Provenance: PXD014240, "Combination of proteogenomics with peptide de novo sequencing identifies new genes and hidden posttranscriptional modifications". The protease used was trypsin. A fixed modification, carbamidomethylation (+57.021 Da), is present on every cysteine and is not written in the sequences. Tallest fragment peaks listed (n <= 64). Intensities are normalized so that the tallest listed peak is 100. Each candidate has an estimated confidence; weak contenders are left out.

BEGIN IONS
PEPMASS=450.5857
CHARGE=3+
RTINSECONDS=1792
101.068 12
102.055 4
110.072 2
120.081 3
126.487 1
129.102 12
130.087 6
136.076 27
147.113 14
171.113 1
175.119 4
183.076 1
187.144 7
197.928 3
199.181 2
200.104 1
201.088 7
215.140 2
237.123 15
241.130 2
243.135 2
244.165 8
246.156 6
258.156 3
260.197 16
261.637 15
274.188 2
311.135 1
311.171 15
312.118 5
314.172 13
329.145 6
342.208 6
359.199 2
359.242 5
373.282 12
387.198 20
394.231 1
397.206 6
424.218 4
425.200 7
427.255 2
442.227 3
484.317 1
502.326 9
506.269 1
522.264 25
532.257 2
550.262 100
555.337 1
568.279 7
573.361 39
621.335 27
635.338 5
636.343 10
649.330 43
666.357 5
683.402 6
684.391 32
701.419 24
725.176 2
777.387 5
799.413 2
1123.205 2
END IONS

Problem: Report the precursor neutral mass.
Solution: 1348.735 Da, which is the difference m/z − 1.00728 multiplied by 3.

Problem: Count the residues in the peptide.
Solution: It has 11 residues.

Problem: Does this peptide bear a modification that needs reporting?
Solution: No.

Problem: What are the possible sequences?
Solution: TREYVQAELLK - 0.99

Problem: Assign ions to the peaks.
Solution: 550.262 is b(4), 649.330 is b(5), 573.361 is y(5), 684.391 is y(6)-NH3, 621.335 is a(5), 136.076 is Y immonium, 522.264 is a(4), 701.419 is y(6), 387.198 is b(3), 260.197 is y(2), 147.113 is y(1), 314.172 is int AEL, 373.282 is y(3), 129.102 is y(1)-H2O, 502.326 is y(4), 187.144 is y(3)^2+, 201.088 is int AE, 342.208 is y(6)-H2O^2+, 130.087 is y(1)-NH3, 683.402 is y(6)-H2O, 329.145 is int QAE, 777.387 is b(6), 102.055 is E immonium, 258.156 is b(2), 442.227 is int QAEL, 243.135 is int EL, 241.130 is b(2)-NH3, 359.199 is a(3), 215.140 is int EL-CO, 427.255 is int AELL, 484.317 is y(4)-H2O, 200.104 is int QA, 311.135 is int QAE-H2O, 183.076 is int AE-H2O

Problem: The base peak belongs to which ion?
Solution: At m/z 550.262 the ion is b(4), which denotes the first 4 residues (TREY), charge 1+.